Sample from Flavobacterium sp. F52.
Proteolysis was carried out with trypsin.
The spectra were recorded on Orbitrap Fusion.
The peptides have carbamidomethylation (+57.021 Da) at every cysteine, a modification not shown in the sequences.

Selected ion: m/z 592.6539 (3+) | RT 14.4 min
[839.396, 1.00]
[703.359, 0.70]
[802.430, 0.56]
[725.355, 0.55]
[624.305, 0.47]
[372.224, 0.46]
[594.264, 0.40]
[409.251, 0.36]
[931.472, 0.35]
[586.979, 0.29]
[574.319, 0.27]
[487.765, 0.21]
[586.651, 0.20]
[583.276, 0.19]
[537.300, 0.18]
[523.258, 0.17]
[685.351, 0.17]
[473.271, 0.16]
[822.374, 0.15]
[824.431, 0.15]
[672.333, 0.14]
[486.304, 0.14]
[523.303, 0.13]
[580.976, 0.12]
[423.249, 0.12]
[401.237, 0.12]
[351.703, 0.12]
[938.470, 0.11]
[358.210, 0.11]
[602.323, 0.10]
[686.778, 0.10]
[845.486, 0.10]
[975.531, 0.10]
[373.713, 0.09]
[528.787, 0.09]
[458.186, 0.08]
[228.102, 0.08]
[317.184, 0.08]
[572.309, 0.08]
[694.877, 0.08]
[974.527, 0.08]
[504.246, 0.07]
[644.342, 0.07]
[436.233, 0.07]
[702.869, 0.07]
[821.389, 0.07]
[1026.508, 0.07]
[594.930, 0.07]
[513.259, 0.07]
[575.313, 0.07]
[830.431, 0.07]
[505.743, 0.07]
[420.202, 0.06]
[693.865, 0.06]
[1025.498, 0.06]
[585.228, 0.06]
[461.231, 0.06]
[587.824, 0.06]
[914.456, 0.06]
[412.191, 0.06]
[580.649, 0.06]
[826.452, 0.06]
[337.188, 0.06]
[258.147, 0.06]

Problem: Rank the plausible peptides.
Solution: KTQKPYVEVETTPQK, probability 99%

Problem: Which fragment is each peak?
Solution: {"y2-NH3": 258.147, "b3": 358.210, "y3": 372.224, "b6++": 373.713, "b7++": 423.249, "y4": 473.271, "b4": 486.304, "b8++": 487.765, "b9-NH3++": 528.787, "b9++": 537.300, "y5": 574.319, "p-H2O+++": 586.651, "p-NH3+++": 586.979, "y6-H2O": 685.351, "b12-H2O++": 693.865, "b12++": 702.869, "y6": 703.359, "y7": 802.430, "y14++": 824.431, "b7": 845.486, "y8-NH3": 914.456, "y8": 931.472, "b8": 974.527}

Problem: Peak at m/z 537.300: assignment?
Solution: That's b9++ at m/z 537.300, in other words the first 9 residues (KTQKPYVEV), charge 2+.

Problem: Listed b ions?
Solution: b3, b4, b6, b7, b8, b9 and b12.